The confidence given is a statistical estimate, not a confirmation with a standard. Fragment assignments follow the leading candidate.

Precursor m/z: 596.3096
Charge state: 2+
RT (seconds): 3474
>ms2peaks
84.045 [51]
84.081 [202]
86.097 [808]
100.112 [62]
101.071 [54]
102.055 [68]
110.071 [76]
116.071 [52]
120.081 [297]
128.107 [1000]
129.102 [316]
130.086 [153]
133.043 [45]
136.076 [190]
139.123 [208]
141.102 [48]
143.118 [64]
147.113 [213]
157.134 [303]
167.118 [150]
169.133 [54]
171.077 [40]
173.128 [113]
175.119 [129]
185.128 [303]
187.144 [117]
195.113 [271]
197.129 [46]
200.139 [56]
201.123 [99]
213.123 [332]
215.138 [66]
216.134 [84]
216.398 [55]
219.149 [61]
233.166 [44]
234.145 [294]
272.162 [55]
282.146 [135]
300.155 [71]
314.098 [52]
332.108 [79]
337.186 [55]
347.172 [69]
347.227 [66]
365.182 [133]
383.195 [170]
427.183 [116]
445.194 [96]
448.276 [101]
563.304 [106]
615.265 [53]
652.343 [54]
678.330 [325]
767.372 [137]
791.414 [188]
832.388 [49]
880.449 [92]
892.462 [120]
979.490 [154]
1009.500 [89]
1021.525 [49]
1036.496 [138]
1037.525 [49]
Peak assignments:
128.107  a1+
86.097  imm L/I
213.123  b2+
678.330  y6+
129.102  y1-H2O+
185.128  a2+
234.145  y2+
195.113  b2-H2O+
147.113  y1+
84.081  imm K-NH3
791.414  y7+
383.195  b4-H2O+
979.490  y9+
130.086  y1-NH3+
282.146  b3-H2O+
892.462  y8+
187.144  internal-TI-CO
173.128  internal-IS-CO
563.304  y5+
448.276  y4+
201.123  internal-IS
445.194  internal-TIDD
216.134  y2-H2O+
332.108  internal-DDT
300.155  b3+
347.227  y3+
215.138  internal-TI
272.162  a3+
314.098  internal-DDT-H2O
197.129  internal-TI-H2O
Shortlist:
#1 [Acetyl]-IGSTIDDTISK [high]
Bonds covered: 9 of 10; From protein: Clathrin interactor 1 (CLINT1, Q14677); Protein positions: 208-218; Organism: Homo sapiens; Measured neutral mass: 1190.605 Da; Residues whose order the peaks leave open: I1-G2

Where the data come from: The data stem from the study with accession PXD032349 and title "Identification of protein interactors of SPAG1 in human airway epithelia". Sample species: Homo sapiens. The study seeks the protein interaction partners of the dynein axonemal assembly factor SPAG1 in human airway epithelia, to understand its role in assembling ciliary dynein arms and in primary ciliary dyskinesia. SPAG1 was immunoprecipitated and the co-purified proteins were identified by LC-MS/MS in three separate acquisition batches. Enzymatic digestion was performed using trypsin. Measured on Q Exactive HF (HCD).